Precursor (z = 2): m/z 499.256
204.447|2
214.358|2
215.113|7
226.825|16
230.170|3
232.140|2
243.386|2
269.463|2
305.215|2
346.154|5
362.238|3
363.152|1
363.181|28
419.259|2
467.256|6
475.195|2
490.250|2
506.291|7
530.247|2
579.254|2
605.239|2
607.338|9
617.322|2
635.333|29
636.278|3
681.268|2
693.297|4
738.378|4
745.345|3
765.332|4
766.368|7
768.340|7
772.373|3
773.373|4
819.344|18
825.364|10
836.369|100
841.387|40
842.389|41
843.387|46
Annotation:
y2: 232.140
y3: 363.181
y5: 579.254
y6: 636.278
b1: 362.238
b2: 419.259
b3: 506.291
b4: 635.333
b5: 766.368
y2-NH3: 215.113
y3-NH3: 346.154
y4-NH3: 475.195
b4-H2O: 617.322
a4: 607.338
a5: 738.378
prec-H2O++: 490.250
whole tag: 305.215
Shortlist:
* [TMTpro]-GGSEMGR 99%
Modified residues: a TMTpro tag on the N-terminus | Calculated monoisotopic mass: 996.4983 Da | Matched intensity: 27% | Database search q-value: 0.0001 | Source protein: PtrB protein (ptrB, Q6MII2) | Position in protein: 501-507 | Organism: Bdellovibrio bacteriovorus | Measured neutral mass: 996.497 Da | Stretches of unproven order: G6-R7

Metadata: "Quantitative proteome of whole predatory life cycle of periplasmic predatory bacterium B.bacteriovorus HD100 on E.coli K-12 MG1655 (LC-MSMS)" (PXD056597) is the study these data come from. Organism of origin: Bdellovibrio bacteriovorus HD100. Conditions of this sample: strain: HD100 and K-12 MG1655; material: cell pellet; genotype: wild type; medium: Ca/HEPES buffer. The peptides come from proteins digested with trypsin. Recorded on Orbitrap Fusion Lumos.